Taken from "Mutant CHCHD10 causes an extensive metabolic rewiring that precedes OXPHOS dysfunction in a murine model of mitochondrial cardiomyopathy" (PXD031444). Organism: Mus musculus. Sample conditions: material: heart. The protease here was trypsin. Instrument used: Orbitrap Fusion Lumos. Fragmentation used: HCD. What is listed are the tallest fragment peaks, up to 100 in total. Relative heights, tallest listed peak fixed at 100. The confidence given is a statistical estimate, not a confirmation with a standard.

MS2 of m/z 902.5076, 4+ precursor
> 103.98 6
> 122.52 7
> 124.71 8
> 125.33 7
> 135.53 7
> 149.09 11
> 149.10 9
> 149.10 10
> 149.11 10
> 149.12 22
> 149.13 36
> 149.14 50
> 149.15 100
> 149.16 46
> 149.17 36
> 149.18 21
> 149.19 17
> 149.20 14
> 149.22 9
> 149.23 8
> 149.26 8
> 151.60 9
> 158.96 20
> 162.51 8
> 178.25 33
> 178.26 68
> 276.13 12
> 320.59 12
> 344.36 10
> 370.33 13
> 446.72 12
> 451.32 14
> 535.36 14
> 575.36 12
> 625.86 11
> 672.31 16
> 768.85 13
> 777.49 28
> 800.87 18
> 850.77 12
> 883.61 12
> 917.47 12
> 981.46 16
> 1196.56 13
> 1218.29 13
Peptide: (+304.21)-AM(+15.99)SQDGASQFQEVILQELELSVK(+304.21)K(+304.21)
Probability correct: 90%
Mods: a TMTpro tag on the N-terminus, oxidation on M2, a TMTpro tag on K23 and a TMTpro tag on K24
Mass error: +6.0 ppm
Bonds covered: 6 of 23
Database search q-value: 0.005
Order not fixed by the main ion series: A1-A7, S8-Q9, F10-Q16, E17-L20, S21-V22
Ion assignments: 451.32 (y1), 535.36 (y4^2+), 777.49 (y8^2+), 883.61 (y2), 917.47 (b7-CH4SO), 981.46 (b7), 1196.56 (b9)